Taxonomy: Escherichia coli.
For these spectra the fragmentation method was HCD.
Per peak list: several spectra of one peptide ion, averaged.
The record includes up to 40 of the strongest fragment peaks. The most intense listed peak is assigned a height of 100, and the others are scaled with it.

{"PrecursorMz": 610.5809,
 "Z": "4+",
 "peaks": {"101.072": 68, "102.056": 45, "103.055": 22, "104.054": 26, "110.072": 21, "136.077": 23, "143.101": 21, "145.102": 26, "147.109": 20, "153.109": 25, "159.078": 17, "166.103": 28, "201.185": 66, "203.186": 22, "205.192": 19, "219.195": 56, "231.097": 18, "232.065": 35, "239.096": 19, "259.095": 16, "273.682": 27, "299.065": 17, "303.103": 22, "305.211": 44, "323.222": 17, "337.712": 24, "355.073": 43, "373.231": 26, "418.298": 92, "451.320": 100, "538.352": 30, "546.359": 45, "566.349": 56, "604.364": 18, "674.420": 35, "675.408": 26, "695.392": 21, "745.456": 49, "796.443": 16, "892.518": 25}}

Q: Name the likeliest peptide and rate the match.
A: (itraq8)-IQQAFFGLFTGETEDK(itraq8) (confident)

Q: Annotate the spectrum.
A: {"101.072": "imm(Q)", "102.056": "imm(E)", "305.211": "cleaved tag", "418.298": "b1", "451.320": "y1", "546.359": "b2", "566.349": "y2", "674.420": "b3", "695.392": "y3", "745.456": "b4", "796.443": "y4", "892.518": "b5"}

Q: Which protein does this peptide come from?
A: Branched-chain-amino-acid aminotransferase (ilvE, P0AB80), residues 285 to 300.

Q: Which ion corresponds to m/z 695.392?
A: mz=695.392; ion=y3; description=the last 3 residues (EDK), charge 1+

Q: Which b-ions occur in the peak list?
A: b1, b2, b3, b4 and b5.

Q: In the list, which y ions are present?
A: y1, y2, y3 and y4.